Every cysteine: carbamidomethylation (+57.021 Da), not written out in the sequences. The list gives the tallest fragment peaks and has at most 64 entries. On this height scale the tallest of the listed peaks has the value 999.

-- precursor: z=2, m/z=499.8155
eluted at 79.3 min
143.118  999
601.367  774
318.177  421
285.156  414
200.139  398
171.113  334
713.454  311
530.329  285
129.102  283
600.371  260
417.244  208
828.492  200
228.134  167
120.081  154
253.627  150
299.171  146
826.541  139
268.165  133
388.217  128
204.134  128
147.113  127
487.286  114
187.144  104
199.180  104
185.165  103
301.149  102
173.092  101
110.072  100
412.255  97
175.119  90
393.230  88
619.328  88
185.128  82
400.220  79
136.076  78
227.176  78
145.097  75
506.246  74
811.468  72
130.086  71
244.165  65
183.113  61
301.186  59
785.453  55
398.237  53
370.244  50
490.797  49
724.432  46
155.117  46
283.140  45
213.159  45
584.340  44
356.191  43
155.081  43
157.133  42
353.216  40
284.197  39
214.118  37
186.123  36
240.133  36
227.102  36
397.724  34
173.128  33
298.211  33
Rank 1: ATILLVSGPK (secure, 99%)
Explained intensity: 21%
Bonds covered: 8 of 9
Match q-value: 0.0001
Order not shown by the fragments: A1-T2
Ions assigned: y7+ = 713.454, y1-H2O+ = 129.102, y6+ = 600.371, y8+ = 826.541, b3-H2O+ = 268.165, y4+ = 388.217, y1+ = 147.113, y5+ = 487.286, b2+ = 173.092, a2+ = 145.097, y1-NH3+ = 130.086, y2+ = 244.165, y3+ = 301.186, b2-H2O+ = 155.081
Apparently also in the isolation window: GINIALVNGK/2 at m/z 499.80, with b2+ = 171.113, y2+ = 204.134, b3+ = 285.156, y3+ = 318.177, b4+ = 398.237, y4+ = 417.244, y5+ = 530.329, y6+ = 601.367, y8+ = 828.492

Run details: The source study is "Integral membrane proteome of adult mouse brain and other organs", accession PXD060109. The analysed material came from Mus musculus. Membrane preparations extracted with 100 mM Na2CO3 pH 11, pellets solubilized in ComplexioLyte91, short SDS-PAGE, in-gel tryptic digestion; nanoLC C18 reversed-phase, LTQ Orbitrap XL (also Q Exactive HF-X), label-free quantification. Conditions of this sample: genotype: wild type; material: lung; extract: integral membrane fraction (carbonate-extracted); time: adult. Digestion protease: trypsin.